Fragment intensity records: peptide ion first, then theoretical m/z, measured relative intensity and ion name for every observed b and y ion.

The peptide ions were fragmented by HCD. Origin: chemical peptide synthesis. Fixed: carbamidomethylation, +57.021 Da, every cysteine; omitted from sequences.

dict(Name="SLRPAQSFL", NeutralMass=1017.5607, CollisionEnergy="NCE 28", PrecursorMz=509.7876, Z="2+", masses=np.array([132.102,201.123,279.170,327.190,357.224,370.706,444.240,525.314,653.373,740.405,818.452,887.473]), heights=np.array([642,153,326,114,224,323,210,123,439,999,97,639]), ann=["y1","b2","y2","b6²⁺","b3","b7²⁺","b8²⁺","b5","b6","b7","y7","b8"])

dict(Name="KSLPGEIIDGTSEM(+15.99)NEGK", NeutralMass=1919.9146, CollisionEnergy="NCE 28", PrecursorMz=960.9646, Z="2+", masses=np.array([204.134,329.218,612.335,725.419,796.859,838.503,853.401,953.530,968.399,1083.426,1196.510,1309.594,1592.711]), heights=np.array([340,766,129,434,999,374,789,952,949,521,530,196,589]), ann=["y2","b3","b6","b7","y15²⁺","b8","y16²⁺","b9","y9","y10","y11","y12","y15"])

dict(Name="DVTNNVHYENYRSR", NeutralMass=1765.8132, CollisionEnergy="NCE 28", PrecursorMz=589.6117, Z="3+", masses=np.array([175.119,215.103,262.151,291.161,316.150,348.183,412.704,430.193,494.236,544.236,562.765,612.299,643.305,669.321,695.358,726.342,753.342,776.866,780.363,824.401,826.400,943.427,987.464,1072.469,1124.523]), heights=np.array([7,158,5,2,35,22,15,5,63,20,246,135,14,184,7,320,2,999,8,3,5,2,3,2,2]), ann=["y1","b2","y2","y4²⁺","b3","y5²⁺","y6²⁺","b4","y7²⁺","b5","y8²⁺","y9²⁺","b6","y10²⁺","y5","y11²⁺","b12²⁺","y12²⁺","b7","y6","y13²⁺","b8","y7","b9","y8"])

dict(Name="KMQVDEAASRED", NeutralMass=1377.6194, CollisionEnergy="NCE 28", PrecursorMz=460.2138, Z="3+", masses=np.array([134.045,253.614,260.143,289.132,301.652,324.651,366.173,388.201,401.692,419.188,487.270,506.221,558.777,560.249,577.258,602.297,623.298,648.295,731.339,777.337,802.376,892.364]), heights=np.array([90,18,27,115,39,32,56,130,20,82,137,745,23,19,999,298,26,313,502,66,228,20]), ann=["y1","y4²⁺","b2","y5²⁺","b5²⁺","y6²⁺","b6²⁺","b3","b7²⁺","y3","b4","y4","b10²⁺","y10²⁺","y5","b5","b11²⁺","y6","b6","y7","b7","y8"])

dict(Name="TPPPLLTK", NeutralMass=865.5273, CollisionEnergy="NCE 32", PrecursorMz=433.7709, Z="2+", masses=np.array([147.113,199.108,248.160,286.194,296.160,334.721,361.245,383.247,571.381,668.434,765.487]), heights=np.array([597,177,45,29,30,199,33,381,256,999,51]), ann=["y1","b2","y2","y5²⁺","b3","y6²⁺","y3","y7²⁺","y5","y6","y7"])

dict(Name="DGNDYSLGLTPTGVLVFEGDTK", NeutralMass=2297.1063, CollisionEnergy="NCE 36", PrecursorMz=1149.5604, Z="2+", masses=np.array([147.113,173.056,248.160,287.099,363.187,402.126,420.209,549.251,565.189,652.221,696.320,795.388,908.472,1007.541,1064.562,1165.610,1262.663,1363.710,1476.794,1533.816]), heights=np.array([140,113,558,552,72,614,448,391,96,72,999,448,444,61,207,89,558,215,43,128]), ann=["y1","b2","y2","b3","y3","b4","y4","y5","b5","b6","y6","y7","y8","y9","y10","y11","y12","y13","y14","y15"])

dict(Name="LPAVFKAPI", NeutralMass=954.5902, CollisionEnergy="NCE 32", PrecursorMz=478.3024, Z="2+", masses=np.array([132.102,211.144,229.155,282.181,300.192,337.715,381.250,412.755,421.760,428.287,528.318,575.355,656.413,674.424,727.450,745.461,842.513]), heights=np.array([16,179,877,121,159,10,37,32,999,112,18,185,39,180,69,191,49]), ann=["y1","b2","y2","b3","y3","y6²⁺","b4","b8²⁺","y8²⁺","y4","b5","y5","b6","y6","b7","y7","y8"])

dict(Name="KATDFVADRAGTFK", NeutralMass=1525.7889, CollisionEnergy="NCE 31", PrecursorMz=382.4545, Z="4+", masses=np.array([147.113,200.139,294.181,301.187,340.198,395.229,397.711,416.214,433.230,452.250,482.764,563.282,662.351,679.389,794.416,848.415,865.453]), heights=np.array([265,64,70,75,63,10,104,273,999,22,164,302,21,12,15,10,38]), ann=["y1","b2","y2","b3","y6²⁺","y3","y7²⁺","b4","y8²⁺","y4","y9²⁺","b5","b6","y6","y7","b8","y8"])

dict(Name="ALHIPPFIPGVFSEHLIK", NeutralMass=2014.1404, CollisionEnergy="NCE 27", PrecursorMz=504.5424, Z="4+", masses=np.array([147.113,260.197,266.666,315.192,373.281,376.213,388.726,437.245,445.268,495.282,515.290,522.305,532.324,563.816,565.327,620.358,639.382,726.414,742.419,776.445,873.483,889.529,1029.573,1043.604,1126.625]), heights=np.array([113,44,75,72,29,465,284,172,64,521,65,66,337,999,43,168,66,208,133,367,203,148,89,42,190]), ann=["y1","y2","b5²⁺","b6²⁺","y3","y10³⁺","b7²⁺","y7²⁺","b8²⁺","y13³⁺","y9²⁺","b10²⁺","b5","y10²⁺","y15³⁺","y11²⁺","y5","y6","y13²⁺","b7","y7","b8","y9","b10","y10"])

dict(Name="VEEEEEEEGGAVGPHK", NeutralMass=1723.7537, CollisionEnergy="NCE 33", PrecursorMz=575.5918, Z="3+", masses=np.array([147.113,229.118,269.161,284.172,333.190,358.161,361.701,381.224,438.246,490.743,537.314,555.265,619.786,665.373,684.307,722.394,748.829,813.350,851.437,980.480,1109.522]), heights=np.array([459,702,136,177,114,157,211,122,749,124,319,164,176,218,219,999,313,254,551,444,182]), ann=["y1","b2","y5²⁺","y2","y7²⁺","b3","y8²⁺","y3","y4","y10²⁺","y5","y11²⁺","y12²⁺","y7","y13²⁺","y8","y14²⁺","y15²⁺","y9","y10","y11"])

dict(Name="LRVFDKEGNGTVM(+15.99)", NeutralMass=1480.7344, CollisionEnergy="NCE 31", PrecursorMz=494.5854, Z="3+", masses=np.array([166.053,265.122,270.192,369.261,444.751,473.261,516.329,558.793,609.317,631.356,658.852,684.832,759.451,888.494]), heights=np.array([999,89,33,42,68,395,74,48,73,191,53,70,54,32]), ann=["y1","y2","b2","b3","b7²⁺","b8²⁺","b4","b10²⁺","b11²⁺","b5","b12²⁺","y12²⁺","b6","b7"])

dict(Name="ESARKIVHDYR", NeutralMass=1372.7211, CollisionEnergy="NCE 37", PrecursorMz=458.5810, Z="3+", masses=np.array([175.119,295.638,338.182,444.220,453.209,572.315,579.331,590.268,622.847,685.399,689.337,784.468]), heights=np.array([482,267,999,62,274,222,61,361,55,91,193,52]), ann=["y1","y4²⁺","y2","b4","y3","b5","y9²⁺","y4","y10²⁺","b6","y5","b7"])